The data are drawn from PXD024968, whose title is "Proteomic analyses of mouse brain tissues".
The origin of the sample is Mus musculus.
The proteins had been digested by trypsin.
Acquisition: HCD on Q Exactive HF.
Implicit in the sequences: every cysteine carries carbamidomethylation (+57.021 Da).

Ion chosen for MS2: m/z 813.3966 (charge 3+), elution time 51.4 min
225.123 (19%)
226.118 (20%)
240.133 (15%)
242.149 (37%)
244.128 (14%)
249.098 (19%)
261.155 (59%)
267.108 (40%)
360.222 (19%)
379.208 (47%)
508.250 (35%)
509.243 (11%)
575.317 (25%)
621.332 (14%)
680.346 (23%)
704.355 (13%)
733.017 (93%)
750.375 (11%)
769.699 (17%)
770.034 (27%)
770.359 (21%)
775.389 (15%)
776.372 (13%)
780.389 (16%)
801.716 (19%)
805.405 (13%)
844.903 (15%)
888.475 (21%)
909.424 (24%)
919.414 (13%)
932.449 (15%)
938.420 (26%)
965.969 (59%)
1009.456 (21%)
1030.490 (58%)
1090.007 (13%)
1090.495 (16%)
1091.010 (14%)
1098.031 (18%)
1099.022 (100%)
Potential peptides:
* IQHELEEAEERADIAESQVNK (0.50)
* LQHELEEAEERADIAESQVNK (0.50)
Observed mass: 2437.168 Da
What each peak is (first sequence):
261.155	y2
360.222	y3
575.317	y5
704.355	y6
775.389	y7
888.475	y8
680.346	y12^2
780.389	y14^2
844.903	y15^2
909.424	y16^2
965.969	y17^2
1030.490	y18^2
1099.022	y19^2
733.017	y19^3
242.149	b2
379.208	b3
508.250	b4
621.332	b5
750.375	b6
932.449	b16^2
244.128	y2-17
1090.007	y19-18^2
1090.495	y19-17^2
225.123	b2-17
249.098	HE-18 internal
267.108	HE internal